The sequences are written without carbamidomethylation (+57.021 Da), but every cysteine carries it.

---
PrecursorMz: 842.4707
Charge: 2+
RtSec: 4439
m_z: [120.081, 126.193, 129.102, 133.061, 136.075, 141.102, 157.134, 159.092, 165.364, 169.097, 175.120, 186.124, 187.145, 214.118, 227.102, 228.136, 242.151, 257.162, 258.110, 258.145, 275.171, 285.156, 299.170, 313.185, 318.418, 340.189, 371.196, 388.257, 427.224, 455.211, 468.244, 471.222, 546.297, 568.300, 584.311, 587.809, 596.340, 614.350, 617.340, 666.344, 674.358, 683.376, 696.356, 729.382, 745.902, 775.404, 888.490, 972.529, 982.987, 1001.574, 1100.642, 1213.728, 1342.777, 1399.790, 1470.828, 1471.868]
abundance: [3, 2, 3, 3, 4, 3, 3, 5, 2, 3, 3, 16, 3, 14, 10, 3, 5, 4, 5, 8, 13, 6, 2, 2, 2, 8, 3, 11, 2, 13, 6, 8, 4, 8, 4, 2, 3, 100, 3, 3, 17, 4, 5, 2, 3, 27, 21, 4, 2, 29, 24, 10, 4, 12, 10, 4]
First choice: NVAGEIVLITGAGSGLGR
Certainty: 99%
Alternatives: n/a
Chemical formula: C72H126N22O24
Precursor mass error: -2.8 ppm
Intensity explained: 50%
Backbone bonds with an ion: 12 of 17
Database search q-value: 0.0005
Organism: Homo sapiens
Measured neutral mass: 1682.927 Da
Matched peaks:
175.120 → y1+
186.124 → a2+
214.118 → b2+
228.136 → int. VAG
257.162 → a3+
258.110 → int. AGE
258.145 → int. SGL
285.156 → b3+
371.196 → int. AGEI
471.222 → b5+
546.297 → y6+
584.311 → b6+
617.340 → y7+
666.344 → b7-NH3+
674.358 → y8+
683.376 → b7+
775.404 → y9+
888.490 → y10+
1001.574 → y11+
1100.642 → y12+
1213.728 → y13+
1342.777 → y14+
1399.790 → y15+
1470.828 → y16+

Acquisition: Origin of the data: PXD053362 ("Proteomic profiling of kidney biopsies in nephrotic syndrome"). The sample under study is from Homo sapiens. Conditions of this sample: material: laser-microdissected kidney biopsy tissue (FFPE); clinical group: idiopathic nephrotic syndrome. Enzymatic digestion was performed using trypsin. MS2 spectra: HCD, acquired on Orbitrap Exploris 480.